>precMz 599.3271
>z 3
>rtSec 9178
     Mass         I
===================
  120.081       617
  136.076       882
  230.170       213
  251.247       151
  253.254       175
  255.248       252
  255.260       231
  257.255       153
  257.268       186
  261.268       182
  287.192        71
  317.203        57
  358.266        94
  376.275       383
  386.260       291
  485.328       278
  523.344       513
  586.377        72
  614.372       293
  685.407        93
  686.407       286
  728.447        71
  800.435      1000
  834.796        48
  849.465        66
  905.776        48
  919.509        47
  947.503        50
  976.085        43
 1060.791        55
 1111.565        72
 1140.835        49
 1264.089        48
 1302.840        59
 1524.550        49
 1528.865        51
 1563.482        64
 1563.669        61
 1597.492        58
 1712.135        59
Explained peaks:
F immonium 120.081
Y immonium 136.076
cleaved tag 230.170
b1 287.192
a2 358.266
y1 376.275
b2 386.260
b3 485.328
y2 523.344
a4 586.377
b4 614.372
b5 685.407
y3 686.407
b6 800.435
y4 849.465
a7 919.509
b7 947.503
y6 1111.565
Best candidate: (tmt)-GVVEADFYYFK(tmt) - 99%
Calculated monoisotopic mass: 1794.9598 Da; Precursor mass error: -0.2 ppm; Share of listed intensity explained: 71%; Cleavages seen: 10 of 10; Protein: Vitellogenin (MGAL_10B083961, A0A8B6F3S5); Protein's organism: Mytilus galloprovincialis

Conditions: The analysed material came from Mytilus galloprovincialis. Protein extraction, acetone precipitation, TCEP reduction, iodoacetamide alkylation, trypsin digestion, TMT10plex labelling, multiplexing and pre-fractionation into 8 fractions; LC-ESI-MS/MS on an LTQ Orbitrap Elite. The sample: material: oocytes; multiplexed conditions: seawater control, DMSO 1.5 M, ethylene glycol 1.5 M, each cryoprotectant with flash freezing or monitored slow freezing; fraction: 6. The proteins underwent trypsin digestion. Measurements were performed with LTQ Orbitrap Elite as the instrument.